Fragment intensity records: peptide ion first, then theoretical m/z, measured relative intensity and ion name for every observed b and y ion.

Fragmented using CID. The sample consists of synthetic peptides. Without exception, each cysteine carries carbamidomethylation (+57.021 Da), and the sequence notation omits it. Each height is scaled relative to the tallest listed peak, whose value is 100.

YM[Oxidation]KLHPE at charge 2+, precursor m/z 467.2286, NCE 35
245.113; 100 <y2>
311.106; 15 <b2>
312.179; 4 <y5^2+>
382.172; 9 <y3>
385.697; 15 <y6^2+>
393.702; 7 <b6^2+>
439.201; 4 <b3>
495.256; 11 <y4>
552.285; 6 <b4>
623.351; 48 <y5>
689.344; 78 <b5>
770.387; 4 <y6>

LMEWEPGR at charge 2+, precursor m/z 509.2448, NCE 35
245.132; 26 <b2>
329.193; 43 <y3>
374.174; 19 <b3>
387.182; 8 <y6^2+>
452.703; 8 <y7^2+>
458.236; 27 <y4>
560.254; 10 <b4>
644.315; 50 <y5>
689.296; 18 <b5>
773.358; 100 <y6>
904.398; 6 <y7>

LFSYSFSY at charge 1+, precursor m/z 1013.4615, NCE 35
348.192; 12 <b3>
416.182; 10 <y3>
503.214; 19 <y4>
511.255; 12 <b4>
598.287; 45 <b5>
666.277; 38 <y5>
745.356; 100 <b6>
753.309; 64 <y6>
832.388; 78 <b7>
900.377; 5 <y7>

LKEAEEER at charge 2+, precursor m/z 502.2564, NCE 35
175.119; 6 <y1>
242.186; 20 <b2>
286.158; 2 <b5^2+>
304.162; 17 <y2>
317.146; 1 <y5^2+>
350.679; 2 <b6^2+>
371.229; 13 <b3>
381.667; 2 <y6^2+>
415.201; 2 <b7^2+>
433.204; 10 <y3>
442.266; 6 <b4>
445.714; 29 <y7^2+>
562.247; 5 <y4>
571.309; 5 <b5>
633.284; 29 <y5>
700.351; 9 <b6>
762.326; 100 <y6>
829.394; 5 <b7>

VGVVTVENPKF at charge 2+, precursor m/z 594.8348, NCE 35
256.166; 26 <b3>
294.181; 4 <y2>
355.234; 21 <b4>
391.234; 19 <y3>
456.282; 13 <b5>
467.256; 3 <y8^2+>
505.277; 24 <y4>
512.295; 26 <b10^2+>
516.790; 7 <y9^2+>
545.301; 1 <y10^2+>
555.350; 19 <b6>
634.320; 45 <y5>
684.393; 18 <b7>
733.388; 37 <y6>
798.436; 14 <b8>
834.436; 100 <y7>
895.488; 2 <b9>
933.504; 48 <y8>
1023.583; 8 <b10>
1032.572; 5 <y9>
1089.594; 5 <y10>

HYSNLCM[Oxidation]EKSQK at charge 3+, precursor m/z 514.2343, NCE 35
245.653; 5 <y4^2+>
275.171; 1 <y2>
301.130; 35 <b2>
308.148; 6 <b5^2+>
362.203; 12 <y3>
383.692; 5 <y6^2+>
388.162; 4 <b3>
461.681; 1 <b7^2+>
463.707; 14 <y7^2+>
490.298; 8 <y4>
502.204; 40 <b4>
577.271; 6 <y9^2+>
590.250; 7 <b9^2+>
615.289; 26 <b5>
619.341; 11 <y5>
620.787; 99 <y10^2+>
633.766; 8 <b10^2+>
697.795; 24 <b11^2+>
702.318; 100 <y11^2+>
766.376; 13 <y6>
775.319; 10 <b6>
922.355; 4 <b7>
926.407; 6 <y7>
1051.397; 8 <b8>

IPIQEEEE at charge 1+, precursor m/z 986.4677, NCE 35
452.287; 18 <b4>
581.329; 33 <b5>
663.247; 16 <y5>
710.372; 56 <b6>
776.331; 5 <y6>
839.415; 100 <b7>
873.384; 47 <y7>

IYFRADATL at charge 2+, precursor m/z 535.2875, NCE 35
233.150; 19 <y2>
277.155; 26 <b2>
304.187; 6 <y3>
383.698; 4 <b6^2+>
397.214; 1 <y7^2+>
419.214; 6 <y4>
424.223; 4 <b3>
469.740; 70 <b8^2+>
478.745; 9 <y8^2+>
490.251; 11 <y5>
580.324; 8 <b4>
646.352; 9 <y6>
651.361; 8 <b5>
766.388; 22 <b6>
793.420; 100 <y7>
837.425; 54 <b7>
938.473; 64 <b8>
956.484; 12 <y8>

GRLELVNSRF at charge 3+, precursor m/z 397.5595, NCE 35
166.086; 4 <y1>
214.130; 1 <b2>
262.135; 16 <y4^2+>
285.174; 7 <b5^2+>
311.669; 14 <y5^2+>
322.187; 2 <y2>
334.708; 100 <b6^2+>
368.211; 2 <y6^2+>
391.730; 9 <b7^2+>
409.219; 8 <y3>
456.257; 5 <b4>
513.296; 9 <b9^2+>
523.262; 83 <y4>
569.341; 18 <b5>
622.331; 3 <y5>
668.409; 8 <b6>

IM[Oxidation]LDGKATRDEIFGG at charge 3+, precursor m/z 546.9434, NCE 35
261.127; 8 <b2>
280.129; 8 <y3>
373.199; 2 <b7^2+>
374.211; 3 <b3>
393.213; 1 <y4>
397.196; 1 <y7^2+>
423.723; 1 <b8^2+>
483.238; 3 <y9^2+>
489.238; 13 <b4>
501.774; 5 <b9^2+>
522.256; 35 <y5>
559.287; 4 <b10^2+>
575.796; 17 <y11^2+>
623.808; 13 <b11^2+>
633.310; 8 <y12^2+>
637.283; 2 <y6>
674.354; 2 <b6>
680.350; 62 <b12^2+>
689.852; 53 <y13^2+>
745.391; 9 <b7>
753.885; 100 <b13^2+>
763.369; 11 <y14^2+>
782.395; 14 <b14^2+>
894.432; 2 <y8>
1246.610; 3 <b11>